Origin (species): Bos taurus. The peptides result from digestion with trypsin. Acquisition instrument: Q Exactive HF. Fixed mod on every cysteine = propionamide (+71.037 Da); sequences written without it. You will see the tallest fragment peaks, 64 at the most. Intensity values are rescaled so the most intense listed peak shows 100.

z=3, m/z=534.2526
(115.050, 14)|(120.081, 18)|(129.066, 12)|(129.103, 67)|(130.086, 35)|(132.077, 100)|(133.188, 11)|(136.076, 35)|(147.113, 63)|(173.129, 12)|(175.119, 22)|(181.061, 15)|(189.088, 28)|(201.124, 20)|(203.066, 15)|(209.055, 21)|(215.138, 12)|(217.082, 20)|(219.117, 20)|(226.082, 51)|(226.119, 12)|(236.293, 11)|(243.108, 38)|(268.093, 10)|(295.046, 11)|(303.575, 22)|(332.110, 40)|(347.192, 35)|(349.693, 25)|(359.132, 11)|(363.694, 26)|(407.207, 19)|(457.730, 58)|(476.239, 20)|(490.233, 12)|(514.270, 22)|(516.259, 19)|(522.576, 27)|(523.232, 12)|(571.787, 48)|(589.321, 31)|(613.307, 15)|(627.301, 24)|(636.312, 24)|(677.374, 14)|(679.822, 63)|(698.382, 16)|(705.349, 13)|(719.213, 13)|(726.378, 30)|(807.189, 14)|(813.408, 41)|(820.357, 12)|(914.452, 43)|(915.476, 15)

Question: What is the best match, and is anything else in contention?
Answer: NQSEDLTSHLEAEK
Assignment confidence: confident
Alternatives: none found

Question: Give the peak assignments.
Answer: 129.103 -> y1-H2O, 130.086 -> y1-NH3, 147.113 -> y1, 189.088 -> int. TS, 215.138 -> int. LT, 217.082 -> int. SE, 226.082 -> b2-NH3, 243.108 -> b2, 332.110 -> int. SED, 347.192 -> y3, 363.694 -> y6^2, 407.207 -> y7^2, 457.730 -> y8^2, 476.239 -> y4, 514.270 -> y9^2, 571.787 -> y10^2, 589.321 -> y5, 627.301 -> y11-H2O^2, 636.312 -> y11^2, 679.822 -> y12^2, 726.378 -> y6, 813.408 -> y7, 914.452 -> y8

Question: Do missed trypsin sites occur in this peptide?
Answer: Missed cleavages: none.

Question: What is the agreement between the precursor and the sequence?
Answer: Referenced to the computed m/z of 534.2532, the error is -1.0 ppm.